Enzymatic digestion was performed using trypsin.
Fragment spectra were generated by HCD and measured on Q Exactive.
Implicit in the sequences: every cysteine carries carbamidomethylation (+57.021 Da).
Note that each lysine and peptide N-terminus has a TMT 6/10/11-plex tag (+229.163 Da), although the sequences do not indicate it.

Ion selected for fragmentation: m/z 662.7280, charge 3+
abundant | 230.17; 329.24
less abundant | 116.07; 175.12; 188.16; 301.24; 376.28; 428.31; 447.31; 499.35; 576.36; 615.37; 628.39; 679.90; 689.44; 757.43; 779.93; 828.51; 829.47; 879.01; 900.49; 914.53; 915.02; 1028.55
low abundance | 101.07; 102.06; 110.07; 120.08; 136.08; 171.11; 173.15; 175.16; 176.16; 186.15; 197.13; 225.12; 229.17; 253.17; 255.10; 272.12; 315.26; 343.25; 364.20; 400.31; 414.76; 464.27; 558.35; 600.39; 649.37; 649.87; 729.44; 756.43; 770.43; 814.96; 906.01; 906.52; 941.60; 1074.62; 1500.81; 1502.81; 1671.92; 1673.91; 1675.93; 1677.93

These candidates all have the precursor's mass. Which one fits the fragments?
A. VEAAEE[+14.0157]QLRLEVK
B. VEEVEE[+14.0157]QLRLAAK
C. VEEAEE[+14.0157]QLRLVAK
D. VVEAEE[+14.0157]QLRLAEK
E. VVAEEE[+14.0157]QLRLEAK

Selected: E, VVAEEE[+14.0157]QLRLEAK. Matched b and y ions by option: 4 for A, 5 for B, 6 for C, 15 for D and 17 for E.

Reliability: fairly high
Assignments: imm(Q) = 101.07, imm(E) = 102.06, internal VA = 171.11, whole tag = 230.17, internal E[+14.0157]Q = 272.12, a1 = 301.24, b1 = 329.24, y1 = 376.28, a2 = 400.31, y5-NH3++ = 414.76, b2 = 428.31, y2 = 447.31, b3 = 499.35, y3-H2O = 558.35, y3 = 576.36, a4 = 600.39, y8++ = 615.37, b4 = 628.39, b9++ = 649.37, b9++ M+1 = 649.87, y9++ = 679.90, y4 = 689.44, a5 = 729.44, b5 = 757.43, b11++ = 770.43, y11++ = 779.93, y5-NH3 = 828.51, y12++ = 829.47, b6 = 900.49, y6-NH3 = 941.60, b7 = 1028.55